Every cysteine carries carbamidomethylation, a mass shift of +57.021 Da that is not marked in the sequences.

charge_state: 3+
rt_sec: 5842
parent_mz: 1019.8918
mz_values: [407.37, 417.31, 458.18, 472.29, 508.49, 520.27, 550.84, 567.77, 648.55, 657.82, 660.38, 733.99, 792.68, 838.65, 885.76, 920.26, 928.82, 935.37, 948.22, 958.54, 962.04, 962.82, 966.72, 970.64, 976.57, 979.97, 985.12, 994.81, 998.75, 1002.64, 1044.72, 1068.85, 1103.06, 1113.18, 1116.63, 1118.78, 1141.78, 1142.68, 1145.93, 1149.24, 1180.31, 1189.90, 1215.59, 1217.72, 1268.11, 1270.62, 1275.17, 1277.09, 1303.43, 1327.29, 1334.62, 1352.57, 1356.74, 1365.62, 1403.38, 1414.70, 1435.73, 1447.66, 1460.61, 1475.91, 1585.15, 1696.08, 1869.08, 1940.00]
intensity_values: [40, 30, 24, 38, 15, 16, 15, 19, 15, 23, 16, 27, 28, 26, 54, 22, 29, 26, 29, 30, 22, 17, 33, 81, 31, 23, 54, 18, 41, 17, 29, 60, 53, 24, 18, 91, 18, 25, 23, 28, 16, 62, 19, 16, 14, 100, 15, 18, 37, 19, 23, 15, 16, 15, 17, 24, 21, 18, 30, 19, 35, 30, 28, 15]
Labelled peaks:
y12: 1118.78
y13: 1189.90
y27++: 1270.62
b4: 417.31
b19: 1869.08
b19++: 935.37
b20: 1940.00
b20++: 970.64
y17-H2O++: 792.68
y20-H2O++: 920.26
y23-H2O++: 1068.85
Sequences that fit:
  GIFVTPSDSLAILAANANLAPGYSGGLAGIAR [about even, 60%]
Precursor neutral mass: 3056.654 Da

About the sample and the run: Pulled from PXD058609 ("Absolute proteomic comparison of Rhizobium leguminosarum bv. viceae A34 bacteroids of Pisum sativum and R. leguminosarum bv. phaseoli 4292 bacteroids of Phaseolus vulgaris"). Bacteroid proteomes of near isogenic Rhizobium leguminosarum strains were compared between pea nodules (bv. viciae A34) and common bean nodules (bv. phaseoli 4292). Absolute protein abundance was measured with a Hi3 spike-in standard, using three biological replicates each run three times. Sample details: material: root nodule bacteroids. Digestion protease: trypsin. MS instrument: LTQ Orbitrap | fragmentation: CID. Expect fragment mass errors of up to 0.5 m/z.